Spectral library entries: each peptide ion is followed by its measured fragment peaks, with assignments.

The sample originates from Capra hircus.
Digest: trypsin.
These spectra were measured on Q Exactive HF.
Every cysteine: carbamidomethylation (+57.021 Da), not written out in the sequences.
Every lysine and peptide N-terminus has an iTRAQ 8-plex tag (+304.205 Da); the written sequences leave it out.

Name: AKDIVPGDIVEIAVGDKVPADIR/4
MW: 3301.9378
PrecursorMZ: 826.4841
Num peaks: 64
136.076 5
139.087 3
141.091 4
141.103 4
145.100 6
147.109 9
159.104 3
175.119 13 y1
201.182 16
203.184 14
205.190 10
219.193 12
221.194 9
223.200 5
229.119 6 y4-NH3++
270.109 27 internal-PGD
284.125 4
288.203 84 y2
305.208 7 whole tag
355.198 14
376.246 10 b1
383.192 15 internal-PGDI
404.773 5 b2++
451.315 4
454.266 4
461.786 10
462.288 100 b3++
482.259 6 internal-PGDIV
504.834 4
518.333 7
518.831 41 b4++
551.845 6 y7++
554.373 8
567.864 4
568.364 39 b5++
571.320 23 y5
611.304 8 internal-PGDIVE
619.365 6
668.846 5
669.341 5
670.387 6 y6
688.374 3
702.408 4
702.914 38 b8++
705.399 3
722.919 5 y11++
732.451 3
759.459 16 b9++
775.465 4
779.460 4 y12++
808.989 6 b10++
815.485 4
831.521 7
873.515 11 b11++
923.572 9 b3
987.544 6
1036.656 7 b4
1084.616 3 y18++
1102.681 5 y7
1135.722 12 b5
1157.647 4
1274.731 8 y9
1373.799 5 y10
1444.834 8 y11
Estimated confidence: secure, 99%

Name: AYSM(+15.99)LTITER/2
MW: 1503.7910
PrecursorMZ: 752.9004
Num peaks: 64
112.087 5 imm(R-NH3)
136.076 7 imm(Y)
139.086 4
141.093 4
141.103 4
143.102 11
145.100 12
147.108 9
158.093 6 y1-NH3
163.111 7
175.119 46 y1
201.179 28
203.184 9
205.191 6
215.139 4
219.190 10
221.194 4
231.099 6
269.124 4
287.135 4 y2-NH3
304.164 7 y2
304.225 10
305.209 8
348.249 7 a1
376.245 50 b1
388.183 9 y3-NH3
405.213 9 y3
511.315 10 a2
518.293 12 y4
539.307 12 b2
598.345 4 a3
601.308 4
602.320 5 y5-NH3
608.330 4 b3-H2O
619.338 11 y5
626.339 10 b3
627.308 5
685.860 9
709.375 8
720.901 32 precursor-CH4SO++
732.425 10 y6
745.383 5 a4
773.375 4 b4
789.446 13
815.463 13 y7-CH4SO
822.467 6 b5-CH4SO
884.455 4
902.493 25 y8-CH4SO
905.505 6
923.512 7 b6-CH4SO
1065.556 40 y9-CH4SO
1066.529 12
1075.543 4
1092.565 10
1118.584 7
1136.595 100
1185.577 4
1200.596 5
1222.618 15
1280.697 7
1292.689 5
1294.696 11
1298.695 26
1300.712 11
Estimated confidence: secure, 99%

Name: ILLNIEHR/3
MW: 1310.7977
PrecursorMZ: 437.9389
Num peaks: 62
102.055 3 imm(E)
110.071 35 imm(H)
139.087 3
140.082 3
141.093 10
143.110 2
145.101 7
147.109 13
149.116 4
153.107 39
155.093 5
156.077 4
158.093 7 y1-NH3
163.112 3
171.333 5
171.385 3
175.119 42 y1
183.113 4
199.181 5 internal-LL-CO
200.140 8 internal-LN-CO
201.183 4
219.192 3
221.104 4
221.194 3
227.175 3 internal-LL
227.421 10
228.136 6 internal-LN
249.099 7 internal-EH-H2O
252.143 4
267.109 5 internal-EH
278.125 3
294.167 4 y2-H2O
295.115 3
295.150 11 y2-NH3
304.223 6
305.207 16
312.178 39 y2
323.223 3
341.220 3 internal-LLN
363.180 4
390.297 10 a1
406.179 4
417.292 5
418.293 100 b1
423.209 5 y3-H2O
424.194 3 y3-NH3
441.220 15 y3
451.205 4
494.238 3 internal-NIEH
503.379 5
531.378 32 b2
554.305 11 y4
564.287 6
644.466 5 b3
651.322 8 y5-NH3
668.346 25 y5
669.365 5
679.319 5
758.508 3 b4
764.402 4 y6-NH3
781.434 13 y6
932.471 3
Estimated confidence: secure, 99%

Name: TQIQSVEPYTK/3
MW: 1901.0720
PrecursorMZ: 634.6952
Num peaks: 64
101.071 22 imm(Q)
102.055 13 imm(E)
110.071 32
129.102 5
136.076 32 imm(Y)
139.086 10
141.091 15
141.103 9
143.104 8
143.107 7
145.100 19
147.109 30
149.116 11
153.108 13
157.097 7
159.090 11
159.113 11
163.111 12
165.118 9
187.107 9
198.087 17
201.182 42
203.183 28
205.190 13
216.098 5
219.193 33
221.194 21
223.201 11
232.141 18
233.128 37
235.119 14
242.151 6
252.138 6
258.656 17
261.124 11
305.208 19
311.172 6
360.176 7
362.172 6
362.231 8
388.243 23
406.256 22 b1
420.237 12
422.743 13
431.749 6
434.251 8
440.280 9
451.314 54 y1
506.325 9 a2
507.259 8
516.307 17 b2-H2O
534.315 100 b2
549.277 18
552.363 42 y2
606.304 13
607.347 7
619.404 11 a3
647.400 42 b3
715.426 18 y3
775.458 19 b4
812.478 34 y4
844.478 32 b5-H2O
862.486 18 b5
964.580 6
Estimated confidence: secure, 99%

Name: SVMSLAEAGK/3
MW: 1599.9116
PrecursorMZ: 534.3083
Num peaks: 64
102.055 8 imm(E)
104.053 8 imm(M)
105.087 6
122.063 3
143.104 5
145.100 9
147.109 4
153.109 2
155.081 2
157.133 2
163.111 5
173.092 5
173.128 2
191.106 100
201.068 3
201.089 6
201.124 2
201.180 17
203.183 7
205.190 2
208.133 3
215.121 3
219.190 17
221.195 4
223.201 2
226.161 2 y1++
233.132 2
305.209 5 whole tag
319.165 6
328.169 4
346.187 6
355.195 3
361.190 2
374.231 7
392.241 11 b1
432.245 2
433.251 2
451.313 18 y1
463.315 4 a2
473.299 6 b2-H2O
491.310 18 b2
508.337 18 y2
564.396 5
565.399 5
579.374 9 y3
580.369 2
594.359 2 a3
622.350 13 b3
635.435 4
636.435 8
681.386 3 a4
691.372 25 b4-H2O
708.418 4 y4
709.383 19 b4
748.520 3
749.518 6
779.457 2 y5
794.469 2 a5
804.456 4 b5-H2O
822.463 6 b5
859.567 2
860.559 3
877.577 3
893.504 3 b6
Estimated confidence: secure, 99%

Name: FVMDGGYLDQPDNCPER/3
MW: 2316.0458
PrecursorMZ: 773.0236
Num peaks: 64
101.071 12 imm(Q)
104.053 8 imm(M)
110.071 13
133.061 5
136.076 100 imm(Y)
141.092 5
145.101 9
147.109 11
158.093 4 y1-NH3
159.104 4
163.112 4
175.119 24 y1
185.092 5 internal-PD-CO
201.183 10
203.184 13
205.191 5
213.088 7 internal-PD
219.192 8
221.195 6
223.201 3
227.103 4 internal-PE
227.412 7
227.442 5
229.119 7 internal-LD
230.077 4 internal-DN
247.077 3
249.161 6
253.079 3
255.087 12
305.209 9
323.219 12
327.131 6 internal-PDN
344.155 6
384.189 14 y3-NH3
401.216 21 y3
424.284 9 a1
434.253 6
444.191 6 y7++
451.313 4
452.278 49 b1
459.166 4
487.162 5 internal-PDNC
499.211 4 y8-H2O++
523.351 7 a2
547.334 6
551.346 38 b2
561.249 7 y4
658.260 6 y5-NH3
660.421 7
675.289 36 y5
682.383 12 b3
790.315 12 y6
797.414 19 b4
854.434 6 b5
870.338 6 y7-NH3
883.461 6 a6
887.367 47 y7
911.458 46 b6
998.400 13 y8-NH3
1015.419 8 y8
1016.436 5
1046.523 13 a7
1074.522 15 b7
1130.453 8 y9
Estimated confidence: secure, 99%